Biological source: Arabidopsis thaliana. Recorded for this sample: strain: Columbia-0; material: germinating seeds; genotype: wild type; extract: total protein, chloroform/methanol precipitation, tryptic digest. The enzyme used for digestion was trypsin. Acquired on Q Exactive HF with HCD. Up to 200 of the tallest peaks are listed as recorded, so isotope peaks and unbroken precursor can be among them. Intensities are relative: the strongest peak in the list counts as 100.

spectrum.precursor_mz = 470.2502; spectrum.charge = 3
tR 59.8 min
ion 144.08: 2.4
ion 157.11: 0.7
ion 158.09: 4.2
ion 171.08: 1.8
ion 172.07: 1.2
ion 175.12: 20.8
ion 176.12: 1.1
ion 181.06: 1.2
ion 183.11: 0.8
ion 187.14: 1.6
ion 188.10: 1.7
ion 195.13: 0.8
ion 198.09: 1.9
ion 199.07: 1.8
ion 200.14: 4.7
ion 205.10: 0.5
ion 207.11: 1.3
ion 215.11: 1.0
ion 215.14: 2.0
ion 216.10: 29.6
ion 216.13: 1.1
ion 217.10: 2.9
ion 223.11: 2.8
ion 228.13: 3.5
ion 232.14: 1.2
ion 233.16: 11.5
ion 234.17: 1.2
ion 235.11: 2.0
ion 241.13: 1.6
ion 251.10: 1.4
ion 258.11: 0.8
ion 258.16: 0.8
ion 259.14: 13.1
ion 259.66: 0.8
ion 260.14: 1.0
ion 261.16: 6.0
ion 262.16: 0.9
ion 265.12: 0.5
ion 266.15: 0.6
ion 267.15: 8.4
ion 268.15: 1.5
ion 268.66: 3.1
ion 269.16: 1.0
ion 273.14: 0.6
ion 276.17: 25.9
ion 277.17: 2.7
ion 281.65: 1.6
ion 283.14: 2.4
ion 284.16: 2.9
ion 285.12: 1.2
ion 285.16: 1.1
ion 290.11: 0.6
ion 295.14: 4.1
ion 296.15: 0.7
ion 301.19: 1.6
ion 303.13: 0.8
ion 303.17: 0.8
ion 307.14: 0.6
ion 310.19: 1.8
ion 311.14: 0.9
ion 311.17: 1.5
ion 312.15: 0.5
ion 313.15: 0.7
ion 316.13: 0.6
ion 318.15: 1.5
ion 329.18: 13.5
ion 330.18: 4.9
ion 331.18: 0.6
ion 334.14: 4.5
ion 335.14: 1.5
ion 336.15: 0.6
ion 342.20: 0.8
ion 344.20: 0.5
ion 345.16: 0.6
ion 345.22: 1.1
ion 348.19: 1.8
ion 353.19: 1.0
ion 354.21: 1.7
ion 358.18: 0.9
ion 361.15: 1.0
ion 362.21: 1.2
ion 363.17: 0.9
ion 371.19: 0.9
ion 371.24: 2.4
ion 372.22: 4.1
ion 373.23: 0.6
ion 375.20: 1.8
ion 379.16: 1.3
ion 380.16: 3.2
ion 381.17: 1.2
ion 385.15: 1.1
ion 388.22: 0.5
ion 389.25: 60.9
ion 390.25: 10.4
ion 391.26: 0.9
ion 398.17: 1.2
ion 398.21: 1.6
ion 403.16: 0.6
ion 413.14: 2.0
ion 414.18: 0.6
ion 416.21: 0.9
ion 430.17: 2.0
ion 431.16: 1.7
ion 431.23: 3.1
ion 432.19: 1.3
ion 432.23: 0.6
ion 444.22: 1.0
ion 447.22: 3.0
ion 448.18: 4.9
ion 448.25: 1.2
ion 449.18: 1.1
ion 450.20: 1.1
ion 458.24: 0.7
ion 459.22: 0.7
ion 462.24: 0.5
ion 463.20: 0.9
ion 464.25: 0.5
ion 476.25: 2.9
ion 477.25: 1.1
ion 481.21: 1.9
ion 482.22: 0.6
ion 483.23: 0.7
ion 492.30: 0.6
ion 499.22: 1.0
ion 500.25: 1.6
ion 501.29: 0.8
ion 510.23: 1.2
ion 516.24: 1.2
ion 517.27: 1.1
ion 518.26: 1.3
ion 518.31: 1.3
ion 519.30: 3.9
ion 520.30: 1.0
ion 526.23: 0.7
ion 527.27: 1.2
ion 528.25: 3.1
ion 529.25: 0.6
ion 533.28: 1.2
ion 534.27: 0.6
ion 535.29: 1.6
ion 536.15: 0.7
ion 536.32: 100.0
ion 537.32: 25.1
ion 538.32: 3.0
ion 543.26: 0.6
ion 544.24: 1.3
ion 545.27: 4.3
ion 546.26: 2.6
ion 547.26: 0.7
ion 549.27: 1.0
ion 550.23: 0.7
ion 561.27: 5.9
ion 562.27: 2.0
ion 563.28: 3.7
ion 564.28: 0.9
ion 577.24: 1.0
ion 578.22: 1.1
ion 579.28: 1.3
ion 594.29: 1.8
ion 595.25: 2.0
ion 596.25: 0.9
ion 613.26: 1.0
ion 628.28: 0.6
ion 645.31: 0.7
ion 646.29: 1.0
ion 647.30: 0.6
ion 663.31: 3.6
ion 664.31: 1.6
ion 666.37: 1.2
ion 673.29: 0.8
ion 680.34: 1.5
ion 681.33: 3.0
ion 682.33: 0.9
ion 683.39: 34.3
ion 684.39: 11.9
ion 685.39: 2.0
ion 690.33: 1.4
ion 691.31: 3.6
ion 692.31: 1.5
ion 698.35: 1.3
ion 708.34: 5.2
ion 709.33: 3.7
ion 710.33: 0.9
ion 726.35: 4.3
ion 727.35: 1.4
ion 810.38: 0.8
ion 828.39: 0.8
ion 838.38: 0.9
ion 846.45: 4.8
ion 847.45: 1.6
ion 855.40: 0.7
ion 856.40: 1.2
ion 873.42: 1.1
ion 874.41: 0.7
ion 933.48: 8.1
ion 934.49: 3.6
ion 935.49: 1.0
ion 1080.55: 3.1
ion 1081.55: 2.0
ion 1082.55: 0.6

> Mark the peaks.
y4 536.32, y3 389.25, y5 683.39, b2 216.10, y2 276.17, y4 M+1 537.32, y1 175.12, b3 329.18, y2-NH3 259.14, y5 M+1 684.39, IF-CO internal 233.16, y3 M+1 390.25, FF-CO internal 267.15, y7 933.48, IF internal 261.16, b6-H2O 708.34, IFS-H2O internal 330.18, y6 846.45, NI-CO internal 200.14, b5-H2O 545.27, b6 726.35, y1-NH3 158.09, y3-NH3 372.22, FF internal 295.14, y4-NH3 519.30, b5 563.28, y7 M+1 934.49, NI internal 228.13, FSY-H2O internal 380.16, y4 2+ 268.66, y8 1080.55, y4 M+2 538.32, b2 M+1 217.10, b4 476.25, SY-CO internal 223.11, y2 M+1 277.17, b5-NH3 546.26, y3-H2O 371.24, YF-CO internal 283.14, y8 M+1 1081.55, LT internal 215.14, y5 M+2 685.39, FS internal 235.11, b2-H2O 198.09, b2-NH3 199.07, NIF internal 375.20, IFS internal 348.19, a2 188.10, LT-CO internal 187.14, y6 M+1 847.45, a3 301.19, a5 535.29, b3-H2O 311.17, FF-CO internal M+1 268.15, SY internal 251.10, b6 M+1 727.35, FS-CO internal 207.11, a6 698.35, y4-H2O 518.31, FSY internal 398.17, FLT internal 362.21, y5-NH3 666.37, IF-CO internal M+1 234.17, b7 873.42, b4 M+1 477.25, y1 M+1 176.12, y2-NH3 M+1 260.14, y4-NH3 M+1 520.30, y7 M+2 935.49, y4 2+ M+1 269.16, YF internal 311.14, IF internal M+1 262.16, y3 M+2 391.26, b5 M+1 564.28, y4-H2O 2+ 259.66, y2-H2O 258.16, y3 2+ 195.13, y5 2+ 342.20, b7-H2O 855.40, b5-NH3 M+1 547.26, b4-NH3 459.22, b4-H2O 458.24, y1-H2O 157.11, FF internal M+1 296.15, b7 M+1 874.41, y3-NH3 M+1 373.23, IFS-H2O internal M+1 331.18, y8 M+2 1082.55, b3-NH3 312.15, NIFS internal 462.24, FLT-H2O internal 344.20

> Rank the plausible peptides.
{"TNIFSYFFLTR": "99%"}